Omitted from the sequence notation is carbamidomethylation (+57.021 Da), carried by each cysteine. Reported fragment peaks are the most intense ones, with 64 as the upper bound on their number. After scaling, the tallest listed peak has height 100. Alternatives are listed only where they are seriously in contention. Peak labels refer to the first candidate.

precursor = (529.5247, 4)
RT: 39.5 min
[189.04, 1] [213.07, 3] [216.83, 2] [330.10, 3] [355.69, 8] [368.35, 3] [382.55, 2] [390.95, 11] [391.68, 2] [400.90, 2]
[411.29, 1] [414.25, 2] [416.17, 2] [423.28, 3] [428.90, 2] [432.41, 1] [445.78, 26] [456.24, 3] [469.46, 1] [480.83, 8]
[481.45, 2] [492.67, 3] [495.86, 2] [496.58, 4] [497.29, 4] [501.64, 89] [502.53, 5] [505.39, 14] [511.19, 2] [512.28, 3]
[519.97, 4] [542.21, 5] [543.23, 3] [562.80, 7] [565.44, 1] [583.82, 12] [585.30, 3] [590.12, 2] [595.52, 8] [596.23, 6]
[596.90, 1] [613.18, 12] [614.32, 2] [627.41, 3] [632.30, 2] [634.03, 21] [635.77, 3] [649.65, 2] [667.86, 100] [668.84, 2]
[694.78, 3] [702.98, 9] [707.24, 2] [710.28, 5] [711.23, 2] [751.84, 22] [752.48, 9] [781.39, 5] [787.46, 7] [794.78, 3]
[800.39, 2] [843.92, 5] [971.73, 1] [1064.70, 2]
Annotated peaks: y3^2 at 213.07, b2 at 216.83, b3 at 330.10, b7^2 at 355.69, y12^3 at 445.78, y14^3 at 501.64, b5 at 542.21, y10^2 at 583.82, b6 at 613.18, b6 isotope at 614.32, y18^3 at 634.03, y12^2 at 667.86, y14-H3PO4^2 or y13^2 at 702.98, b7 at 710.28, b7 isotope at 711.23, y14^2 at 751.84, b8 at 781.39, y15^2 at 787.46, y16-H3PO4^2 at 794.78, y16^2 at 843.92
Putative peptide: SELVLAPAPAPAATHS[Phospho]PLHR
Confidence: 90%
Not ruled out: SELVLAPAPAPAAT[Phospho]HSPLHR - 10%
PTMs: phosphorylation on S16; Molecular formula: C91H148N27O29P; Theoretical neutral mass: 2114.0674 Da; Mass error: +1.1 ppm; Bond coverage: 9 of 19

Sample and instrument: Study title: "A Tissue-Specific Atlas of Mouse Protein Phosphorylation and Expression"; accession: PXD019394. This sample is of Mus musculus origin. Sample conditions: run type: fraction series; material: testis; extract: phosphopeptides, SCX-IMAC enrichment; fraction: 10. Cleaved with trypsin. How were the spectra acquired? On LTQ Orbitrap, using CID. Fragment m/z values are accurate only to about 0.5.